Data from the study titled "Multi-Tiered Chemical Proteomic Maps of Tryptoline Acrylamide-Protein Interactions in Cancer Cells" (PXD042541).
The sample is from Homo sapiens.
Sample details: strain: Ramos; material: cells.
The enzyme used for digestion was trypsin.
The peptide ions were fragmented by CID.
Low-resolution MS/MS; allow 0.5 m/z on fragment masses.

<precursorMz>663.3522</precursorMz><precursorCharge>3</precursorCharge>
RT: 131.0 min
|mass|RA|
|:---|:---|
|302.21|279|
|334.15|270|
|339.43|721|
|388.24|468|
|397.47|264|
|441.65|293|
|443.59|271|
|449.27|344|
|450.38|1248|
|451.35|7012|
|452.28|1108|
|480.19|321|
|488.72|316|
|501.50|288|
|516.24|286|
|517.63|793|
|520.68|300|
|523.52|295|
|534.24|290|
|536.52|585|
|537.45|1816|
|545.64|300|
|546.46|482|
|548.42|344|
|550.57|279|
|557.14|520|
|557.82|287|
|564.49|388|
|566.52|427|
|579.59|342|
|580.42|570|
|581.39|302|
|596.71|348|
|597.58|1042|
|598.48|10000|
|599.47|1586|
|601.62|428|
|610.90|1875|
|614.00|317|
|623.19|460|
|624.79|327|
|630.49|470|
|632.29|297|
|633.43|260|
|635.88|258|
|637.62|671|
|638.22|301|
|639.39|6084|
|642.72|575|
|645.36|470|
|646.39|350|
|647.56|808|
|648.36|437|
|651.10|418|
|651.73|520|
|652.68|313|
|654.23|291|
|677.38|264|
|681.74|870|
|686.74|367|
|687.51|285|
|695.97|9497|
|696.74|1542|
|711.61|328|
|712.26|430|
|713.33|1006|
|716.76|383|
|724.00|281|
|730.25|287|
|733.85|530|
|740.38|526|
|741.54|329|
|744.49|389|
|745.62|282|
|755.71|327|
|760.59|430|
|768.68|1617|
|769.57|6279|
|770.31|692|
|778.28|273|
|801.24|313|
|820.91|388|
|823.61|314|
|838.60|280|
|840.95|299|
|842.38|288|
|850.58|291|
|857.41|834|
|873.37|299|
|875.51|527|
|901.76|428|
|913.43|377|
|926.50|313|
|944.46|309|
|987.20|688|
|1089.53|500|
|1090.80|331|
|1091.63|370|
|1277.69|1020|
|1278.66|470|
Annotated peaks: y1 (451.35) | y2 (598.48) | y3 (711.61) | y4 (768.68) | b2 (597.58) | b4 (857.41) | b5 (944.46) | b6 (1091.63) | b7++ (610.90) | b8 (1277.69) | b8++ (639.39) | b9++ (695.97) | b10++ (769.57) | b6-H2O++ (537.45) | y1 iso1 (452.28) | y2 iso1 (599.47) | b8 iso1 (1278.66)
Best match: [+304.2071]-EYMESFEGIFK[+304.2071], 0.99
Matched intensity: 59%; Bonds covered: 8 of 10; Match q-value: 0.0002; Neutral mass: 1987.035 Da; Stretches of unproven order: E1-Y2, M3-E4